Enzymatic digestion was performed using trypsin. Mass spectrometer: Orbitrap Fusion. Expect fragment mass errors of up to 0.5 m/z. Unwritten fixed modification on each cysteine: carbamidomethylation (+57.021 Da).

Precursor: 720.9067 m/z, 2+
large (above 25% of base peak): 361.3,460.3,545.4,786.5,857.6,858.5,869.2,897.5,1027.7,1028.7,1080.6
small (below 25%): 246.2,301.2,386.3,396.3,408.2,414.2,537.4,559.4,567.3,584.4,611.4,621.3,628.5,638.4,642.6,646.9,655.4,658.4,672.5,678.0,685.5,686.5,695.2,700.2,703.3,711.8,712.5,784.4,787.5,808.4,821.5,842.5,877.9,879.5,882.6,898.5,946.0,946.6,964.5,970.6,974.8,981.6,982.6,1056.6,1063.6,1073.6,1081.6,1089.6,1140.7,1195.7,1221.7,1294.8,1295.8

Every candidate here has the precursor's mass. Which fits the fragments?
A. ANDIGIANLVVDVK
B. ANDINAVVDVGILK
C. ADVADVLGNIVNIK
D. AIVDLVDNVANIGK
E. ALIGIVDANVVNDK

A, ANDIGIANLVVDVK.

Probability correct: 99%
Peak assignments:
1027.7	y10+
857.6	y8+
1028.7	y10+ M+1
1080.6	b11+
460.3	y4+
361.3	y3+
786.5	y7+
858.5	y8+ M+1
1294.8	b13+
584.4	b6+
981.6	b10+
301.2	b3+
567.3	b6-NH3+
970.6	y9+
559.4	y5+
414.2	b4+
386.3	a4+
638.4	b7-NH3+
964.5	b10-NH3+
246.2	y2+
655.4	b7+
1295.8	b13+ M+1
1063.6	b11-NH3+
1081.6	b11+ M+1
1195.7	b12+
1140.7	y11+
685.5	y13++
882.6	b9+
787.5	y7+ M+1
628.5	y12++
672.5	y6+
982.6	b10+ M+1
396.3	b4-H2O+